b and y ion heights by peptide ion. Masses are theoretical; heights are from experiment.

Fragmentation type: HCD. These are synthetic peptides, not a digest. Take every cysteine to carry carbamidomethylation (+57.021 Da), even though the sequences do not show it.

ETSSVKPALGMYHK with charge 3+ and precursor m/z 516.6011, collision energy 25
147.1128 <25> = y1
231.0975 <12> = b2
289.6414 <3> = y4(2+)
318.1521 <24> = y5(2+)
374.6942 <16> = y6(2+)
447.2350 <13> = y3
458.7391 <16> = y8(2+)
522.7866 <28> = y9(2+)
572.3208 <21> = y10(2+)
578.2755 <11> = y4
615.8368 <28> = y11(2+)
635.2970 <68> = y5
659.3528 <100> = y12(2+)
701.3452 <12> = b13(2+)
709.8766 <48> = y13(2+)
748.3810 <14> = y6
916.4709 <21> = y8

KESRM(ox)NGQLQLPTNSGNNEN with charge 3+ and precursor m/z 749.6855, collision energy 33
133.0608 <97> = y1
258.1448 <8> = b2
262.1034 <11> = y2
376.1463 <7> = y3
410.1925 <5> = b7(2+)
474.2218 <39> = b8(2+)
501.2780 <5> = b4
530.7639 <60> = b9(2+)
594.7932 <100> = b10(2+)
651.3351 <91> = b11(2+)
699.8616 <8> = b12(2+)
750.3854 <61> = b13(2+)
807.4069 <16> = b14(2+)
819.3777 <5> = b7
850.9229 <5> = b15(2+)
879.4336 <8> = b16(2+)
936.4551 <12> = b17(2+)
946.3861 <20> = y9
947.4363 <20> = b8
993.4765 <9> = b18(2+)
1059.4701 <4> = y10
1060.5204 <19> = b9
1188.5790 <10> = b10
1301.6631 <20> = b11

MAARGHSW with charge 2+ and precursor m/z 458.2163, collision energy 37
203.0849 <24> = b2
205.0972 <93> = y1
274.1220 <15> = b3
292.1292 <57> = y2
312.6554 <47> = b6(2+)
321.6590 <5> = y5(2+)
356.1714 <32> = b7(2+)
392.6961 <4> = y7(2+)
429.1881 <6> = y3
430.2231 <30> = b4
486.2096 <6> = y4
487.2446 <28> = b5
624.3035 <93> = b6
642.3107 <16> = y5
711.3355 <26> = b7
713.3478 <54> = y6
784.3849 <100> = y7

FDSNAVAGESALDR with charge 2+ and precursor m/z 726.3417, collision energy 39
175.1190 <100> = y1
263.1026 <52> = b2
290.1459 <10> = y2
350.1347 <12> = b3
403.2299 <8> = y3
464.1776 <5> = b4
474.2671 <8> = y4
535.2147 <17> = b5
561.2991 <35> = y5
634.2831 <1> = b6
690.3417 <6> = y6
705.3203 <1> = b7
747.3632 <51> = y7
818.4003 <97> = y8
917.4687 <43> = y9
988.5058 <17> = y10
1102.5487 <6> = y11
1189.5808 <7> = y12
1304.6077 <2> = y13

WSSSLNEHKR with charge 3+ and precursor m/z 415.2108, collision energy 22
175.1190 <5> = y1
220.6400 <2> = y3(2+)
274.1186 <7> = b2
285.1613 <1> = y4(2+)
303.2139 <2> = y2
342.1828 <2> = y5(2+)
398.7249 <4> = y6(2+)
440.2728 <3> = y3
442.2408 <32> = y7(2+)
485.7569 <59> = y8(2+)
529.2729 <100> = y9(2+)
569.3154 <2> = y4
683.3583 <4> = y5

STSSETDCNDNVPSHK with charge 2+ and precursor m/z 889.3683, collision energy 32
147.1128 <2> = y1
189.0870 <10> = b2
276.1190 <2> = b3
284.1717 <10> = y2
371.2037 <6> = y3
468.2565 <100> = y4
492.1936 <2> = b5
567.3250 <7> = y5
643.7751 <3> = y11(2+)
681.3679 <9> = y6
708.2682 <3> = b7
751.8124 <5> = y13(2+)
795.3284 <6> = y14(2+)
796.3948 <7> = y7
868.2989 <2> = b8
910.4377 <8> = y8
1070.4684 <15> = y9
1185.4954 <20> = y10
1211.4117 <2> = b11
1286.5430 <22> = y11
1310.4801 <4> = b12
1415.5856 <8> = y12
1502.6176 <5> = y13
1589.6497 <3> = y14

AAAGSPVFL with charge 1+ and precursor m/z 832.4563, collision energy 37
143.0815 <27> = b2
214.1186 <15> = b3
271.1401 <7> = b4
279.1703 <100> = y2
358.1721 <17> = b5
378.2387 <6> = y3
455.2249 <4> = b6
475.2915 <22> = y4
554.2933 <3> = b7

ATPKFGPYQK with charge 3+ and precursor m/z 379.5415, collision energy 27
147.1128 <22> = y1
173.0921 <40> = b2
268.1474 <4> = y4(2+)
275.1714 <5> = y2
296.6581 <1> = y5(2+)
370.1923 <1> = y6(2+)
431.7265 <1> = b8(2+)
434.2398 <24> = y7(2+)
438.2347 <6> = y3
482.7662 <100> = y8(2+)
495.7558 <1> = b9(2+)
533.2900 <6> = y9(2+)
535.2875 <10> = y4
592.3090 <21> = y5
602.3297 <1> = b6
739.3774 <59> = y6
867.4723 <13> = y7

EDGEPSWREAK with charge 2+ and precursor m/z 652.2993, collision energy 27
147.1128 <7> = y1
218.1499 <14> = y2
245.0768 <7> = b2
302.0983 <11> = b3
347.1925 <1> = y3
431.1409 <14> = b4
437.2325 <46> = y7(2+)
501.7538 <2> = y8(2+)
503.2936 <4> = y4
528.1936 <1> = b5
530.2645 <41> = y9(2+)
579.2465 <1> = b10(2+)
587.7780 <11> = y10(2+)
615.2256 <1> = b6
689.3729 <5> = y5
776.4050 <7> = y6
801.3050 <1> = b7
873.4577 <100> = y7
957.4061 <2> = b8
1002.5003 <2> = y8
1059.5217 <7> = y9
1086.4487 <8> = b9
1157.4858 <6> = b10
1174.5487 <1> = y10

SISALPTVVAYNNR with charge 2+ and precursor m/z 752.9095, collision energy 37
175.1190 <5> = y1
201.1234 <24> = b2
288.1554 <10> = b3
289.1619 <2> = y2
359.1925 <11> = b4
403.2048 <2> = y3
472.2766 <1> = b5
517.2749 <1> = y9(2+)
566.2681 <5> = y4
637.3052 <11> = y5
736.3737 <15> = y6
835.4421 <8> = y7
936.4897 <6> = y8
1033.5425 <100> = y9
1146.6266 <6> = y10
1217.6637 <2> = y11
1304.6957 <5> = y12

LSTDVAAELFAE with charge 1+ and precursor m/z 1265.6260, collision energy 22
658.3406 <23> = b7
750.3668 <18> = y7
787.3832 <40> = b8
900.4673 <80> = b9
1047.5356 <82> = b10
1118.5729 <100> = b11

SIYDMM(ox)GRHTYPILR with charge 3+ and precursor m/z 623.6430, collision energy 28
175.1190 <4> = y1
201.1234 <20> = b2
288.2030 <1> = y2
479.2137 <2> = b4
498.3398 <10> = y4
554.2391 <3> = b9(2+)
556.8198 <3> = y9(2+)
604.7630 <2> = b10(2+)
630.3375 <5> = y10(2+)
661.4032 <4> = y5
686.2947 <2> = b11(2+)
695.8577 <14> = y11(2+)
753.3712 <27> = y12(2+)
762.4509 <3> = y6
791.3630 <2> = b13(2+)
834.9029 <100> = y13(2+)
891.4449 <1> = y14(2+)
899.5098 <1> = y7